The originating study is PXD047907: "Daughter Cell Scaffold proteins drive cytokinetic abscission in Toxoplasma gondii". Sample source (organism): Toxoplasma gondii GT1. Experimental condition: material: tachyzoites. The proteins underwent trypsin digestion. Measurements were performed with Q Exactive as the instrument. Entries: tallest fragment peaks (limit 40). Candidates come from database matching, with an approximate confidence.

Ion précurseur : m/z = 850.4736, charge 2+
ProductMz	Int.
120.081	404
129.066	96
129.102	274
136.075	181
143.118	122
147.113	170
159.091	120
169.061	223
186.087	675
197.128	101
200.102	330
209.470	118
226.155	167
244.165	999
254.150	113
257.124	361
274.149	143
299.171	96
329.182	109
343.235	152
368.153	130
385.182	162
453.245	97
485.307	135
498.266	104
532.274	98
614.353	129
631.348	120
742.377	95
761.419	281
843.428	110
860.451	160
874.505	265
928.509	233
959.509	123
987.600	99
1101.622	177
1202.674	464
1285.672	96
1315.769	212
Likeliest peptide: GQAQITNLLFEAAVPK
Certainty: 99%
From protein: AP-1 complex subunit gamma (TGGT1_313670, S7UTL3)
Order not fixed by the main ion series: G1-Q2, N7-L8
Peak assignments: imm F = 120.081, y(1)-H2O = 129.102, y(1) = 147.113, b(2)-NH3 = 169.061, b(2) = 186.087, int. VP = 197.128, int. QA = 200.102, y(2)-H2O = 226.155, y(2) = 244.165, b(3) = 257.124, int. ITN = 329.182, y(3) = 343.235, b(4)-NH3 = 368.153, b(4) = 385.182, y(5) = 485.307, b(5) = 498.266, y(6) = 614.353, y(7) = 761.419, y(8) = 874.505, y(10) = 1101.622, y(11) = 1202.674, y(12) = 1315.769